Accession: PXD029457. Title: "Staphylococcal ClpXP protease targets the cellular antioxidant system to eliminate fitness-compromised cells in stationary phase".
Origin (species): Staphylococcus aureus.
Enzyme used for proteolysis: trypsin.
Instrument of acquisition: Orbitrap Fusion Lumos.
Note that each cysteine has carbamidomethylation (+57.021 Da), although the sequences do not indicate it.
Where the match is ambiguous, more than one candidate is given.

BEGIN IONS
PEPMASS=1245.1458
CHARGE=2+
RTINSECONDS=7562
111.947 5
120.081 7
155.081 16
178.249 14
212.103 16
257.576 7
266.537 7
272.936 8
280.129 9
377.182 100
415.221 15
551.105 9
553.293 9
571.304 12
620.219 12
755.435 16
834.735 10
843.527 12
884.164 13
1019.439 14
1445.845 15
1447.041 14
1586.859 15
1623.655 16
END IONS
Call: VTVDVGIAEAKPEDYDALLIPGGF
Confidence: weak, 60%
Observed mass: 2488.277 Da
Peak labels: y3 at 280.129; y4 at 377.182; b4 at 415.221; b6 at 571.304; b8 at 755.435; b6-18 at 553.293; int(PG) at 155.081; int(PGG) at 212.103; int(PEDYD) at 620.219; F immonium at 120.081